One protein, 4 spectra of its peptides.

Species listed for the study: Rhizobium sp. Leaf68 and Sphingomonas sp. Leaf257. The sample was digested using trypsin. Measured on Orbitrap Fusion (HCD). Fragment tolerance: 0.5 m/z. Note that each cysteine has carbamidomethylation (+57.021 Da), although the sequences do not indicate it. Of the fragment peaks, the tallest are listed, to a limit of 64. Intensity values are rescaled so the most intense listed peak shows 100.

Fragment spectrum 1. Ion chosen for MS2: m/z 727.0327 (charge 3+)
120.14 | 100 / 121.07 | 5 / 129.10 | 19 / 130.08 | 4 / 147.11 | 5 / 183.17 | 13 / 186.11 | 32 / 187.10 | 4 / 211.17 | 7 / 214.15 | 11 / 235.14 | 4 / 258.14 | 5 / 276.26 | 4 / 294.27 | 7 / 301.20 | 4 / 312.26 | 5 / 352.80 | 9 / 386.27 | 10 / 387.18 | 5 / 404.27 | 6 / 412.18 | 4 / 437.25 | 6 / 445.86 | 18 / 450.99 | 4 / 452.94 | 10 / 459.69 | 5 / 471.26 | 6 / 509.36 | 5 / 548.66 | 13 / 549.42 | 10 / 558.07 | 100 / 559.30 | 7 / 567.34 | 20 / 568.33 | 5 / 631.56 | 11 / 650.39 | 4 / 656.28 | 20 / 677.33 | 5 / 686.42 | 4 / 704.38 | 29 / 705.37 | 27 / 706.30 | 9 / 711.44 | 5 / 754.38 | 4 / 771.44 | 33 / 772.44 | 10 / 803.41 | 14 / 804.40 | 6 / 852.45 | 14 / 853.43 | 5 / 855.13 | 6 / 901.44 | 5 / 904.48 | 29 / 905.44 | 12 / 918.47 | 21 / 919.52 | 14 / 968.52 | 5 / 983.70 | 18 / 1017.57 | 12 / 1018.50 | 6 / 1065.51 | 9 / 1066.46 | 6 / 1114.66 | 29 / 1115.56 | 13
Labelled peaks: 147.11 y1 +K, 276.26 y2 +E, 404.27 y3 +Q, 567.34 y4 +Y, 704.38 y5 +H, 352.80 y5^2, 803.41 y6 +V, 904.48 y7 +T, 452.94 y7^2, 1017.57 y8 +L, 509.36 y8^2, 1114.66 y9 +P, 558.07 y9^2, 631.56 y10^2 +F, 855.13 y14^2, 983.70 y16^2 +KE, 214.15 b2 +NV, 471.26 b4 +KE, 771.44 b7 +GQD, 918.47 b8 +F, 1065.51 b9 +F, 129.10 y1-18, 258.14 y2-18, 686.42 y5-18, 754.38 b7-17, 901.44 b8-17, 186.11 a2, 386.27 y3-18 or b7^2, 656.28 b6 or y16^3, 120.14 F immonium, 568.33 y4 13C, 772.44 b7 13C, 804.40 y6 13C, 905.44 y7 13C, 1018.50 y8 13C, 1066.46 b9 13C, 1115.56 y9 13C
Candidates, best first:
1. NVKEGQDFFPLTVHYQEK [near certain, 99%]

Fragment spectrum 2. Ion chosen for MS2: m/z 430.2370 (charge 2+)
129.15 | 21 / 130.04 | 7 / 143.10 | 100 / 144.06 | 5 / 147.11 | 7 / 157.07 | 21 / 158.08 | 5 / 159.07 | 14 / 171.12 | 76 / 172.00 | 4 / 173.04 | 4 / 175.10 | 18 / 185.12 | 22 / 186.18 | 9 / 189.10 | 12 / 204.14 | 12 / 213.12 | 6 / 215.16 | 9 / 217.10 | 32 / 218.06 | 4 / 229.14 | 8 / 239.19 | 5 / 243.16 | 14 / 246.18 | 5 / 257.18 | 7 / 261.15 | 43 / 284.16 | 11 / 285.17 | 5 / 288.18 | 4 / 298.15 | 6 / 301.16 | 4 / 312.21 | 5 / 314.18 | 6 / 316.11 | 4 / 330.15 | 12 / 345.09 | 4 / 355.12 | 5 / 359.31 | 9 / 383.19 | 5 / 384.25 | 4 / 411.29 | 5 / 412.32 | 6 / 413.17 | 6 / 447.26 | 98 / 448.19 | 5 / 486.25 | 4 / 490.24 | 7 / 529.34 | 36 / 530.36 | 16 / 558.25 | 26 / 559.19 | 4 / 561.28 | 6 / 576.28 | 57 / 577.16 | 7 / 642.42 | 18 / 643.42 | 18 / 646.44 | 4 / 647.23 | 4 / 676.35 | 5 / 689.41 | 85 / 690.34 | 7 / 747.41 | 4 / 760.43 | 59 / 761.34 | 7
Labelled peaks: 147.11 y1 +K, 204.14 y2 +G, 261.15 y3 +G, 447.26 y4 +W, 576.28 y5 +E, 689.41 y6 +I, 760.43 y7 +A, 171.12 b2 +VA, 284.16 b3 +I, 129.15 y1-18, 243.16 y3-18, 558.25 y5-18, 143.10 a2, 159.07 W immonium, 448.19 y4 13C, 577.16 y5 13C, 690.34 y6 13C, 761.34 y7 13C
Candidates, best first:
1. VAIEWGGK [near certain, 99%]

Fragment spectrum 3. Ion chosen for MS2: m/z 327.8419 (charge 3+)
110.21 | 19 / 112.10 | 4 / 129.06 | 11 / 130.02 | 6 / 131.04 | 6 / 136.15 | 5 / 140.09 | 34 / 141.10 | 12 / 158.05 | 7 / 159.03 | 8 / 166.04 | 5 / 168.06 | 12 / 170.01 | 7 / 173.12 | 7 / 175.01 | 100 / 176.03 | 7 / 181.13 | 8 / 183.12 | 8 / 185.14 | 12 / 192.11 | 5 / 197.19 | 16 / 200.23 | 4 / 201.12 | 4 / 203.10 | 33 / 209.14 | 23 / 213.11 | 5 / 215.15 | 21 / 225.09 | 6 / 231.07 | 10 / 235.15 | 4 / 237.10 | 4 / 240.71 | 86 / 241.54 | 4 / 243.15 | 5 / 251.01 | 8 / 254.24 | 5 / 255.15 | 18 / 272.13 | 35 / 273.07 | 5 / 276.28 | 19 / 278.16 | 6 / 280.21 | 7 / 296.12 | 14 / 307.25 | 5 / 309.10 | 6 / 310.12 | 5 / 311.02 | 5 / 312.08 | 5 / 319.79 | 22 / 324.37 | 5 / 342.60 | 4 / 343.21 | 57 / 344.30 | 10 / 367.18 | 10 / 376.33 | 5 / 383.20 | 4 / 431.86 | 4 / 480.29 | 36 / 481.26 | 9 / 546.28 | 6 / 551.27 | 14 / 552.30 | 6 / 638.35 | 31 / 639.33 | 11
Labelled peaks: 175.01 y1 +R, 272.13 y2 +P, 343.21 y3 +A, 480.29 y4 +H, 240.71 y4^2, 551.27 y5 +A, 276.28 y5^2, 638.35 y6 +S, 319.79 y6^2, 376.33 y7^2 +L, 231.07 b2 +TE, 158.05 y1-17, 255.15 y2-17, 367.18 y7-18^2, 213.11 b2-18, 203.10 a2, 110.21 H immonium, 481.26 y4 13C, 552.30 y5 13C
Candidates, best first:
1. TELSAHAPR [near certain, 99%]

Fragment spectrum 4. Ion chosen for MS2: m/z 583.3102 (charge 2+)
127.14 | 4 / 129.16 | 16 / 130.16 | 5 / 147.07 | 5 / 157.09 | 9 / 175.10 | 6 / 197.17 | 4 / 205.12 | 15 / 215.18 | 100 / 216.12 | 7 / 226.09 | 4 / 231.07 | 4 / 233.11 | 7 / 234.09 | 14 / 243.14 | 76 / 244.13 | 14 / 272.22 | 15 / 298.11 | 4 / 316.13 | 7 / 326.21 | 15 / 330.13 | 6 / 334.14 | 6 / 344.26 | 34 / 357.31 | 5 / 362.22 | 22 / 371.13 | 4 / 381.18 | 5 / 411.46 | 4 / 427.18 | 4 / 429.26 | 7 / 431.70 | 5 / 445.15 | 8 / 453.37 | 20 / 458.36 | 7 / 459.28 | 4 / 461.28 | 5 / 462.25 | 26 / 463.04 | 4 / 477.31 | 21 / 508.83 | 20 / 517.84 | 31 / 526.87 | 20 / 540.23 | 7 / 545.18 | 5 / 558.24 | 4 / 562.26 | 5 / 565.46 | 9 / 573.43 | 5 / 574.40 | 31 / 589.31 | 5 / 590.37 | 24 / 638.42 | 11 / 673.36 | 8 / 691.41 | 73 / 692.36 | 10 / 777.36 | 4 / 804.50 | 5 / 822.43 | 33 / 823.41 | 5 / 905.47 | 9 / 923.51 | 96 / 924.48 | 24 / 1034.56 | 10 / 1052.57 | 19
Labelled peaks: 147.07 y1 +K, 234.09 y2 +S, 362.22 y3 +K, 477.31 y4 +D, 590.37 y5 +I, 691.41 y6 +T, 822.43 y7 +M, 923.51 y8 +T, 462.25 y8^2, 1052.57 y9 +E, 526.87 y9^2, 243.14 b2 +IE, 344.26 b3 +T, 129.16 y1-18, 573.43 y5-17, 673.36 y6-18, 905.47 y8-18, 453.37 y8-18^2, 1034.56 y9-18, 517.84 y9-18^2, 226.09 b2-17, 326.21 b3-18, 558.24 b5-18, 215.18 a2, 316.13 a3, 574.40 precursor-18^2, 692.36 y6 13C, 823.41 y7 13C, 924.48 y8 13C
Candidates, best first:
1. IETMTIDKSK [near certain, 99%]

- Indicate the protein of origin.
  Polyribonucleotide nucleotidyltransferase (pnp, A0A147J6L8, Sphingomonas sanguinis).

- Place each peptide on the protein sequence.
  VAIEWGGK (7-14), NVKEGQDFFPLTVHYQEK (49-66), TELSAHAPR (545-553), IETMTIDKSK (554-563).

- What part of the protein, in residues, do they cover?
  Coverage = 45/783 residues = 6%.